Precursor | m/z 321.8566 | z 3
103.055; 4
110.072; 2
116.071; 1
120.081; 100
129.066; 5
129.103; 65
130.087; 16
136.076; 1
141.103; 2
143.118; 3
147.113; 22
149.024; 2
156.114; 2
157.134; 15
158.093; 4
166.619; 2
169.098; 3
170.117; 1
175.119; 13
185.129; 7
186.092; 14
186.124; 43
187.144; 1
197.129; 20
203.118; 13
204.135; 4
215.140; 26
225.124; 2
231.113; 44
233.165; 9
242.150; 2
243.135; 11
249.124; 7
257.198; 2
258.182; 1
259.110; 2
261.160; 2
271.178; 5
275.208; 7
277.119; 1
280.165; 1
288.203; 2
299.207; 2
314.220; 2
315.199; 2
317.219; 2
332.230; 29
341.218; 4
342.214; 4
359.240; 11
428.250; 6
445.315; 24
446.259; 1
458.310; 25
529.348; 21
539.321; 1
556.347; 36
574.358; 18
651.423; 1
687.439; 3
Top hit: EFIEIGKK
How sure: 99%
Modifications: none
Molecular formula: C45H74N10O13
Precursor mass error: +4.4 ppm
Matched intensity: 50%
Residues the ladder does not order: E1-F2
Identified fragments: 120.081 is imm F; 129.103 is y1-H2O; 130.087 is y1-NH3; 147.113 is y1; 166.619 is y3²⁺; 249.124 is a2; 257.198 is y2-H2O; 258.182 is y2-NH3; 259.110 is b2-H2O; 275.208 is y2; 277.119 is b2; 299.207 is int(IGK); 314.220 is y3-H2O; 332.230 is y3; 428.250 is int(EIGK); 445.315 is y4; 556.347 is y5-H2O; 574.358 is y5; 687.439 is y6

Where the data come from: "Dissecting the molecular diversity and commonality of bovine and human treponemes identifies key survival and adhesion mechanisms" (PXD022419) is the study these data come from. Recorded for this sample: material: cell pellet. Digestion protease: trypsin. The data come from Q Exactive.